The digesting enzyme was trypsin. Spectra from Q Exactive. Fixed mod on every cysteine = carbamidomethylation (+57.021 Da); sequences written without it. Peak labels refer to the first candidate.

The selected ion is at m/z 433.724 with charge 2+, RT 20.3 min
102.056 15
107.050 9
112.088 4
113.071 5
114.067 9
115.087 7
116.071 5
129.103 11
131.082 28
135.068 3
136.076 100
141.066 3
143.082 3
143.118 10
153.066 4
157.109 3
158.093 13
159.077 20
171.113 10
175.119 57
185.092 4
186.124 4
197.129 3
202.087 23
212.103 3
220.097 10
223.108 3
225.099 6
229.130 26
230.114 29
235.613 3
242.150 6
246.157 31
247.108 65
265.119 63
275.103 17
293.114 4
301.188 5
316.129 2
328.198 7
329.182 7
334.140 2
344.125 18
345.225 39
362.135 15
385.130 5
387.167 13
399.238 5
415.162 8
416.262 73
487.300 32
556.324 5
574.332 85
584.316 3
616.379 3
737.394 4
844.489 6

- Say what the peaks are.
  y1 +R (175.119), y2 +A (246.157), y3 +V (345.225), y4 +A (416.262), y5 +A (487.300), y6 +S (574.332), y7 +Y (737.394), b2 +EY (293.114), y1-H2O (157.109), y1-NH3 (158.093), y2-NH3 (229.130), y3-NH3 (328.198), y4-NH3 (399.238), y6-H2O (556.324), b2-H2O (275.103), b3-H2O (362.135), a1 (102.056), a2 (265.119), int. AA-CO (115.087), int. SA-CO (131.082), int. SA-H2O (141.066), int. AA (143.082), int. AV-CO (143.118), int. SA (159.077), int. AV (171.113), int. SAA-H2O (212.103), int. SAA (230.114), int. AAV (242.150), int. SAAV (329.182), imm R-NH3 (112.088), imm Y (136.076)

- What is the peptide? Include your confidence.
  EYSAAVAR (99%)